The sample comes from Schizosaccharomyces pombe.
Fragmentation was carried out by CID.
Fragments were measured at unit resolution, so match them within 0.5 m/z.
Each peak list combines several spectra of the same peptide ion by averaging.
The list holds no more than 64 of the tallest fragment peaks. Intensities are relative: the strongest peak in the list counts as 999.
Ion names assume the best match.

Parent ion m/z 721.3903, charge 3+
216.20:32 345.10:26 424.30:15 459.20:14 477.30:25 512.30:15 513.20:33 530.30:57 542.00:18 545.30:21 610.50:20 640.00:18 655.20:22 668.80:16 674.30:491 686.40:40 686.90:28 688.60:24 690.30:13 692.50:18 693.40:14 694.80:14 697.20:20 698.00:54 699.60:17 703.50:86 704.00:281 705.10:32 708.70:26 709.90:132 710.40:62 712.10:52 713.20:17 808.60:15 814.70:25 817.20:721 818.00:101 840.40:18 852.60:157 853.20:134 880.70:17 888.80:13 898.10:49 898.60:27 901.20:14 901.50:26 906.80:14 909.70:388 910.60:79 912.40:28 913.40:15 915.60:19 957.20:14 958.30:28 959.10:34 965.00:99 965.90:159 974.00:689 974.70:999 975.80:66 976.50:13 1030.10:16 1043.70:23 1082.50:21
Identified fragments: 610.50 = y5, 912.40 = y8 +SQS, 1082.50 = y10 +GI, 655.20 = y12++ +LL, 817.20 = y15++ +PQV, 852.60 = y16++ +A, 909.70 = y17++ +N, 974.00 = y18++ +E, 216.20 = b2 +SQ, 345.10 = b3 +E, 530.30 = b5 +NA, 959.10 = b18++, 965.00 = y18-H2O++, 965.90 = y18-NH3++, 913.40 = y8 isotope
Call: SQENAPQVLLGISQSHVQVK
Confidence in the match: 99%
PTMs: none
Formula: C93H156N28O31
Cleavages seen: 9 of 19
Protein match: Pre-mRNA-splicing factor sap62 (sap62, Q9P7L8)
Protein positions: 93-112
Taxon: Schizosaccharomyces pombe